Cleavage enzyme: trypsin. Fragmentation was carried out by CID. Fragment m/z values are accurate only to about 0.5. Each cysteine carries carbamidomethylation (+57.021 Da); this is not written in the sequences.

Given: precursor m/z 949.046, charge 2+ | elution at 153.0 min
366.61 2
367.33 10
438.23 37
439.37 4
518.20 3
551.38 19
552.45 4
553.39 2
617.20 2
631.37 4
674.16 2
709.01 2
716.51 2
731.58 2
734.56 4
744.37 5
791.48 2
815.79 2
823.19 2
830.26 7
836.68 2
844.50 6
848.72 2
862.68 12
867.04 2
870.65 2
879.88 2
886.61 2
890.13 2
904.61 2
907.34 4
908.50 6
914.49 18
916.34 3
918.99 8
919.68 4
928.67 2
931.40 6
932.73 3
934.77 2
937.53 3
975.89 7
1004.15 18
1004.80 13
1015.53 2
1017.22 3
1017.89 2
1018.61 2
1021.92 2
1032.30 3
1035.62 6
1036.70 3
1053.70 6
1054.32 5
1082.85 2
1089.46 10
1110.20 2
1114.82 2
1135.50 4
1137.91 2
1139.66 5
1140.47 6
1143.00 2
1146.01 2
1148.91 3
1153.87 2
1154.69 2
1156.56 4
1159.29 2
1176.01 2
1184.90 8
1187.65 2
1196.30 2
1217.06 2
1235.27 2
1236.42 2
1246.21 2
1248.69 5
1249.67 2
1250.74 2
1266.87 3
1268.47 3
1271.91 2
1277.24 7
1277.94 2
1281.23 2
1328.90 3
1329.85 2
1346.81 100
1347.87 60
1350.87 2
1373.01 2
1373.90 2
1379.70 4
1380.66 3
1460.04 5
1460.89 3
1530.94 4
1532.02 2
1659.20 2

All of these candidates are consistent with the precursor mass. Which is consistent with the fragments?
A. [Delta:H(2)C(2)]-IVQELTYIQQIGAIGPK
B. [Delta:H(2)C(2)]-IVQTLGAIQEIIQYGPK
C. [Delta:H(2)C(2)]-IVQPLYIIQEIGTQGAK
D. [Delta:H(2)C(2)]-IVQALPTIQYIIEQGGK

[Delta:H(2)C(2)]-IVQALPTIQYIIEQGGK, choice D. Ion types: b and y; matched: 7 for A, 6 for B, 7 for C and 21 for D.

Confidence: 90%
Labelled peaks:
744.37  y7
1035.62  y9
1346.81  y12
1530.94  y14
367.33  b3
438.23  b4
551.38  b5
862.68  b8
1266.87  b11
1018.61  y9-NH3
1328.90  y12-H2O
844.50  b8-H2O
1248.69  b11-H2O
439.37  b4 M+1
552.45  b5 M+1
1036.70  y9 M+1
1249.67  b11-H2O M+1
1347.87  y12 M+1
1532.02  y14 M+1